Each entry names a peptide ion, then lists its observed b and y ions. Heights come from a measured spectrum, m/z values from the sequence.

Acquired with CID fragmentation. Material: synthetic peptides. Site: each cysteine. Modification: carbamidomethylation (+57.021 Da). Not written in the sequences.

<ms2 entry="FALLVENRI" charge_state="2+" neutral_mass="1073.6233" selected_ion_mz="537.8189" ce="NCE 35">
<mz_array>219.113 266.148 288.203 315.682 332.197 372.224 402.246 428.766 445.281 464.285 472.272 531.289 544.349 630.357 673.392 743.441 787.435 856.525 927.562 943.536</mz_array>
<intensity_array>199 1 39 2 386 7 323 253 360 39 606 203 203 1000 84 400 8 238 19 41</intensity_array>
<ion>"b(2)" "y(4)++" "y(2)" "y(5)++" "b(3)" "y(6)++" "y(3)" "y(7)++" "b(4)" "y(8)++" "b(8)++" "y(4)" "b(5)" "y(5)" "b(6)" "y(6)" "b(7)" "y(7)" "y(8)" "b(8)"</ion>
</ms2>

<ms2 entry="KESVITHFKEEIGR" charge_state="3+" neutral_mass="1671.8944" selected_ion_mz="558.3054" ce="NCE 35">
<mz_array>173.092 173.116 175.119 232.140 258.145 279.168 302.158 345.177 345.224 366.206 398.222 439.740 444.245 471.756 474.267 508.270 535.803 558.793 600.325 603.310 615.336 658.377 664.846 664.870 708.386 721.388 731.405 749.899 772.907 795.436 878.473 942.504 1015.532 1070.599 1116.580 1199.642 1229.664</mz_array>
<intensity_array>11 11 60 9 22 9 6 73 73 24 49 117 35 51 88 110 55 1 20 179 138 35 117 117 716 22 139 24 1000 52 112 63 25 1 19 1 4</intensity_array>
<ion>"b(3)++" "y(3)++" "y(1)" "y(2)" "b(2)" "b(5)++" "y(5)++" "b(3)" "y(3)" "y(6)++" "b(7)++" "y(7)++" "b(4)" "b(8)++" "y(4)" "y(8)++" "b(9)++" "y(9)++" "b(10)++" "y(5)" "y(10)++" "b(6)" "b(11)++" "y(11)++" "y(12)++" "b(12)++" "y(6)" "b(13)++" "y(13)++" "b(7)" "y(7)" "b(8)" "y(8)" "b(9)" "y(9)" "b(10)" "y(10)"</ion>
</ms2>

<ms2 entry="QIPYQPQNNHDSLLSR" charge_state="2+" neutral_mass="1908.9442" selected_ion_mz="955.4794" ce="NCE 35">
<mz_array>339.203 375.235 471.244 488.319 502.266 528.265 575.351 592.294 630.325 640.821 668.307 690.378 704.850 711.823 727.377 827.437 834.908 855.436 891.450 941.480 1055.523 1083.522 1183.581 1220.581 1280.634 1335.608 1408.693 1422.640 1535.724 1571.756 1648.808 1668.809 1735.840 1781.893</mz_array>
<intensity_array>4 21 20 24 26 4 93 35 32 99 10 35 31 19 20 65 1000 7 79 45 24 8 60 12 363 19 17 3 2 4 4 23 8 2</intensity_array>
<ion>"b(3)" "y(3)" "y(8)++" "y(4)" "b(4)" "y(9)++" "y(5)" "y(10)++" "b(5)" "y(11)++" "b(11)++" "y(6)" "y(12)++" "b(12)++" "b(6)" "y(7)" "y(14)++" "b(7)" "y(15)++" "y(8)" "y(9)" "b(9)" "y(10)" "b(10)" "y(11)" "b(11)" "y(12)" "b(12)" "b(13)" "y(13)" "b(14)" "y(14)" "b(15)" "y(15)"</ion>
</ms2>

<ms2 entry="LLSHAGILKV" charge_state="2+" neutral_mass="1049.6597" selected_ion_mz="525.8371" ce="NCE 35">
<mz_array>227.175 246.181 265.189 290.166 314.207 346.708 359.265 369.237 412.753 451.266 467.298 469.295 472.349 529.371 579.325 600.408 692.409 737.467 805.493 824.499 933.588 937.583</mz_array>
<intensity_array>149 197 5 2 45 5 121 86 809 94 422 218 24 22 102 200 362 129 1000 707 48 29</intensity_array>
<ion>"b(2)" "y(2)" "y(5)++" "b(6)++" "b(3)" "b(7)++" "y(3)" "y(7)++" "y(8)++" "b(4)" "b(9)++" "y(9)++" "y(4)" "y(5)" "b(6)" "y(6)" "b(7)" "y(7)" "b(8)" "y(8)" "b(9)" "y(9)"</ion>
</ms2>

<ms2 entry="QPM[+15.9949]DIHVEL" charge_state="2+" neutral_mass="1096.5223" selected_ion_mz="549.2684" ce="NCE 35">
<mz_array>226.119 249.140 261.145 360.213 363.195 369.666 373.154 419.200 436.713 483.721 485.239 488.181 497.272 601.265 610.356 725.383 738.324 837.392 872.418 966.435 969.471</mz_array>
<intensity_array>13 14 107 109 12 17 8 26 287 714 28 40 1000 17 224 265 25 120 42 41 43</intensity_array>
<ion>"b(2)" "y(4)++" "y(2)" "y(3)" "y(6)++" "b(6)++" "b(3)" "b(7)++" "y(7)++" "b(8)++" "y(8)++" "b(4)" "y(4)" "b(5)" "y(5)" "y(6)" "b(6)" "b(7)" "y(7)" "b(8)" "y(8)"</ion>
</ms2>

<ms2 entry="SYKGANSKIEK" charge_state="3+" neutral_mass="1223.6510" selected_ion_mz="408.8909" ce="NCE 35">
<mz_array>147.113 195.123 251.103 254.132 259.171 276.155 302.687 311.153 359.708 379.198 389.239 418.717 423.738 436.219 475.259 487.785 507.256 517.334 539.780 569.317 604.366 621.299 718.409 846.468</mz_array>
<intensity_array>211 19 114 21 13 63 179 90 23 191 482 237 223 154 69 1000 56 70 314 134 62 82 50 31</intensity_array>
<ion>"y(1)" "y(3)++" "b(2)" "b(5)++" "y(4)++" "y(2)" "y(5)++" "b(6)++" "y(6)++" "b(3)" "y(3)" "b(8)++" "y(8)++" "b(4)" "b(9)++" "y(9)++" "b(5)" "y(4)" "b(10)++" "y(10)++" "y(5)" "b(6)" "y(6)" "y(8)"</ion>
</ms2>

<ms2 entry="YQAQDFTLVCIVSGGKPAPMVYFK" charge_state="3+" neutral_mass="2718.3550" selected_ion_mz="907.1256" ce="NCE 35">
<mz_array>292.129 294.181 363.166 428.225 457.245 476.752 491.225 556.313 597.821 606.252 641.337 687.353 690.871 747.413 784.406 827.428 854.368 855.443 876.962 884.440 952.496 967.452 1057.562 1066.520 1082.532 1115.076 1132.066 1137.613 1194.634 1226.551 1278.653 1281.666 1287.132 1339.635 1438.703 1525.736 1639.778</mz_array>
<intensity_array>368 32 176 9 31 37 71 19 83 185 160 10 81 77 107 514 235 84 826 121 352 55 833 126 36 1000 58 15 68 44 65 49 57 56 33 35 13</intensity_array>
<ion>"b(2)" "y(2)" "b(3)" "y(7)++" "y(3)" "y(8)++" "b(4)" "y(4)" "y(11)++" "b(5)" "y(12)++" "y(5)" "y(13)++" "y(14)++" "y(6)" "y(15)++" "b(7)" "y(7)" "y(16)++" "b(16)++" "y(8)" "b(8)" "y(19)++" "b(9)" "b(20)++" "y(20)++" "b(21)++" "y(10)" "y(11)" "b(10)" "y(23)++" "y(12)" "b(23)++" "b(11)" "b(12)" "b(13)" "b(15)"</ion>
</ms2>

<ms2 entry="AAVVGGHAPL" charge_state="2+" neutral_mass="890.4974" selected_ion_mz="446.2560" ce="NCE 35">
<mz_array>132.102 143.081 229.155 242.150 276.150 300.192 325.685 332.182 341.218 375.219 380.709 398.240 410.737 437.251 455.261 494.272 551.294 592.320 650.362 663.357 749.430 760.410 820.468</mz_array>
<intensity_array>8 40 90 406 1 40 38 26 374 553 79 105 28 77 4 146 1000 37 690 192 164 2 5</intensity_array>
<ion>"y(1)" "b(2)" "y(2)" "b(3)" "y(6)++" "y(3)" "y(7)++" "b(8)++" "b(4)" "y(8)++" "b(9)++" "b(5)" "y(9)++" "y(4)" "b(6)" "y(5)" "y(6)" "b(7)" "y(7)" "b(8)" "y(8)" "b(9)" "y(9)"</ion>
</ms2>

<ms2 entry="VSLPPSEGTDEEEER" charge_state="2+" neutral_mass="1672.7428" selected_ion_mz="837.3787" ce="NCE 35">
<mz_array>300.192 304.162 397.245 433.204 454.186 494.297 547.218 562.247 581.329 639.260 687.786 691.289 710.372 744.328 767.393 787.844 806.316 868.441 907.364 964.385 983.468 1093.428 1112.511 1180.460 1241.553 1277.513 1370.596 1374.566 1487.650 1499.638</mz_array>
<intensity_array>1 9 3 5 1 3 1 6 4 11 1000 18 17 49 13 6 14 2 4 28 7 10 2 5 5 30 3 44 1 7</intensity_array>
<ion>"b(3)" "y(2)" "b(4)" "y(3)" "y(7)++" "b(5)" "y(9)++" "y(4)" "b(6)" "y(11)++" "y(12)++" "y(5)" "b(7)" "y(13)++" "b(8)" "y(14)++" "y(6)" "b(9)" "y(7)" "y(8)" "b(10)" "y(9)" "b(11)" "y(10)" "b(12)" "y(11)" "b(13)" "y(12)" "y(13)" "b(14)"</ion>
</ms2>

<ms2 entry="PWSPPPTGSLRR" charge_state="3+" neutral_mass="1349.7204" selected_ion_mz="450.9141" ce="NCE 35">
<mz_array>166.114 175.119 222.656 266.172 284.139 331.220 345.206 371.171 393.733 442.259 468.224 490.785 531.336 534.301 588.358 588.812 627.341 662.330 689.405 786.458 883.511</mz_array>
<intensity_array>1 5 2 1 233 1 2 53 24 50 3 151 2 1000 1 9 191 1 2 1 1</intensity_array>
<ion>"y(2)++" "y(1)" "y(3)++" "y(4)++" "b(2)" "y(2)" "y(6)++" "b(3)" "y(7)++" "y(8)++" "b(4)" "y(9)++" "y(4)" "y(10)++" "y(5)" "b(11)++" "y(11)++" "b(6)" "y(6)" "y(7)" "y(8)"</ion>
</ms2>

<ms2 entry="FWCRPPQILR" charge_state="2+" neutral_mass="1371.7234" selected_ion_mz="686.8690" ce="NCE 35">
<mz_array>288.203 334.155 362.229 374.173 401.287 440.280 486.729 494.186 520.295 529.346 543.271 599.813 613.335 626.398 650.287 723.451 747.340 844.392 879.552 972.451 1039.583 1085.535 1198.619 1225.662</mz_array>
<intensity_array>28 98 22 10 27 26 54 71 48 47 82 39 46 60 476 1000 2 11 10 78 13 99 258 6</intensity_array>
<ion>"y(2)" "b(2)" "y(6)++" "b(5)++" "y(3)" "y(7)++" "b(7)++" "b(3)" "y(8)++" "y(4)" "b(8)++" "b(9)++" "y(9)++" "y(5)" "b(4)" "y(6)" "b(5)" "b(6)" "y(7)" "b(7)" "y(8)" "b(8)" "b(9)" "y(9)"</ion>
</ms2>

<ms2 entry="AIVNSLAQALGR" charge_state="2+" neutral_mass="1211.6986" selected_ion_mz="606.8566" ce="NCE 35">
<mz_array>175.119 185.128 232.140 284.197 345.224 398.240 408.240 416.262 465.262 485.272 514.796 544.320 571.338 598.356 615.357 669.393 728.441 797.452 815.473 868.489 929.516 981.573 1028.585 1038.594</mz_array>
<intensity_array>14 41 464 65 185 68 1 298 15 93 536 310 29 1000 574 117 198 185 193 168 304 725 129 84</intensity_array>
<ion>"y(1)" "b(2)" "y(2)" "b(3)" "y(3)" "b(4)" "y(8)++" "y(4)" "y(9)++" "b(5)" "y(10)++" "y(5)" "y(11)++" "b(6)" "y(6)" "b(7)" "y(7)" "b(8)" "y(8)" "b(9)" "y(9)" "b(10)" "y(10)" "b(11)"</ion>
</ms2>